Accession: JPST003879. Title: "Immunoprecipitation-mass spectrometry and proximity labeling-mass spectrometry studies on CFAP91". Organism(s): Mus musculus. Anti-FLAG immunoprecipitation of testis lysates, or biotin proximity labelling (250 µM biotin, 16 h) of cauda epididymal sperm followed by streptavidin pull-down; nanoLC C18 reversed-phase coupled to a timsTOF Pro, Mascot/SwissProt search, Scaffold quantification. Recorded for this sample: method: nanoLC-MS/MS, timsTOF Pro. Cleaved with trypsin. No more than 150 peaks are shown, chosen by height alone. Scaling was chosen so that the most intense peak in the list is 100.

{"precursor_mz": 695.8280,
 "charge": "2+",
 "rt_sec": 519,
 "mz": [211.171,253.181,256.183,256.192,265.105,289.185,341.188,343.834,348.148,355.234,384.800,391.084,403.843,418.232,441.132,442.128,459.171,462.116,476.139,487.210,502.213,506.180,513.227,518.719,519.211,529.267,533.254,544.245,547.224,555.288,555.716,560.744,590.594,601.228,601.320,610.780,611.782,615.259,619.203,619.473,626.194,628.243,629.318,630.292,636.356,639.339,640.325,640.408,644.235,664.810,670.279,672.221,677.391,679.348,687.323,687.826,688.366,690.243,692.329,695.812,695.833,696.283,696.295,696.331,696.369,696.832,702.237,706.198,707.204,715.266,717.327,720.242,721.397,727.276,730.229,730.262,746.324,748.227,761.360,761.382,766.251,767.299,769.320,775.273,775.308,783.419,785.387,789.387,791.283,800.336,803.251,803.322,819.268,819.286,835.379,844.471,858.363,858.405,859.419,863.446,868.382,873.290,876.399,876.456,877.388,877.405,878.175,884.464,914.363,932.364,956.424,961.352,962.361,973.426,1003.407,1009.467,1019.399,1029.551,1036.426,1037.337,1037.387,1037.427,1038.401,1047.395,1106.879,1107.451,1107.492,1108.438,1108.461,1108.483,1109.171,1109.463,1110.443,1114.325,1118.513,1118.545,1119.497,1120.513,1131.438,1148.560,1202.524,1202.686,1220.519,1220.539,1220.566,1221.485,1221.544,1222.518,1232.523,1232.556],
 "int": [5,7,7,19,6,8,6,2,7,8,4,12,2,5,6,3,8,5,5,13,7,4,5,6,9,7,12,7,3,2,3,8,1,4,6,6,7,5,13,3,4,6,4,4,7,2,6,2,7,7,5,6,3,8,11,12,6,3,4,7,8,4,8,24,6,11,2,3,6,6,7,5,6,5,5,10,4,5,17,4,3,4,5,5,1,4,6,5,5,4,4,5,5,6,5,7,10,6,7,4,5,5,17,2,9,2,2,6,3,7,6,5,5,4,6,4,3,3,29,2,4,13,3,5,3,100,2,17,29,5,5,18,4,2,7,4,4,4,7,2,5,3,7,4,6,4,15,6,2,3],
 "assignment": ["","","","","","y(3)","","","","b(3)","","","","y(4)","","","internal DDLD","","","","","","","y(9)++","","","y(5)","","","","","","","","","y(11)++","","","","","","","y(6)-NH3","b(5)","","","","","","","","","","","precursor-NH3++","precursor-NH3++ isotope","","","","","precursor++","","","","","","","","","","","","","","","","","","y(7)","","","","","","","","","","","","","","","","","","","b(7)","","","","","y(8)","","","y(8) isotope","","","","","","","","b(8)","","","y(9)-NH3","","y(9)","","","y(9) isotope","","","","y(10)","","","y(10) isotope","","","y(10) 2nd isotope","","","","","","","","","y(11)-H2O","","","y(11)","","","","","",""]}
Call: [Carbamidomethyl]-ILAC[Carbamidomethyl]DDLDEAAK
ID confidence: 0.85
Runners-up: anything else (0.15)
Formula: C57H95N15O23S
Calculated mass: 1389.6446 Da
Precursor mass error: -2.3 ppm
Explained intensity: 33%
Backbone bonds with an ion: 8 of 11
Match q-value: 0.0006
From protein: Succinate--CoA ligase [ADP-forming] subunit beta, mitochondrial (Sucla2, Q9Z2I9)
Location: 427-438
Organism: Mus musculus